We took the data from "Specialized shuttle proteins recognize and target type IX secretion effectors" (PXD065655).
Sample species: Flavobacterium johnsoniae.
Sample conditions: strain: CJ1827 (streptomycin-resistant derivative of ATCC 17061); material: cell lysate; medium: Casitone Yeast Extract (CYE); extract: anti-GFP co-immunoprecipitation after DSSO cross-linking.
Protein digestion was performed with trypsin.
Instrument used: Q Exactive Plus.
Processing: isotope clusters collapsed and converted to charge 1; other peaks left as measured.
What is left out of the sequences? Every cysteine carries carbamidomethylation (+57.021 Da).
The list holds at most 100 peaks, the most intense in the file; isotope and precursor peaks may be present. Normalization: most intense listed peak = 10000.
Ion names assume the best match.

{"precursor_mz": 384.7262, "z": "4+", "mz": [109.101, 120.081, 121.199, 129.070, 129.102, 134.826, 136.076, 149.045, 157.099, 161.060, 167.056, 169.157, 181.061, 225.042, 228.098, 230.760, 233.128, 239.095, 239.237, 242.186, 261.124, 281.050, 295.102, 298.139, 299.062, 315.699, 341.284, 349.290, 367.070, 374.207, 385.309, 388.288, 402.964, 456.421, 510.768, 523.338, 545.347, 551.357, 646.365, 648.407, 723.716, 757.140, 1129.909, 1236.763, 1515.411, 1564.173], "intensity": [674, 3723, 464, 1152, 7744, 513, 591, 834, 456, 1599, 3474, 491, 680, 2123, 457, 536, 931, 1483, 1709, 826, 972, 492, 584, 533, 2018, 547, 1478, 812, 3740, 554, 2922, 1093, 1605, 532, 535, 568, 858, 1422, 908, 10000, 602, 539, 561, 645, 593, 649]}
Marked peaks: y3 +LKK 388.288, y4 +Y 551.357, y5 +P 648.407, y9^2 523.338, y1-H2O 129.102, internal-IPY 374.207, F immonium 120.081, Y immonium 136.076
Call: EDVFKGVIPYLKK
Match probability: 90%
Lower-ranked matches: none
Mass error: -0.1 ppm
Matched intensity: 39%
Bonds covered: 4 of 12
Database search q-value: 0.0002
Source protein: Tetratricopeptide repeat-containing protein (SAMN05444388_105333, A0A1M5PDG3)
Protein positions: 375-387
Precursor neutral mass: 1534.876 Da
Residues whose order the peaks leave open: E1-F4, K5-I8, L11-K13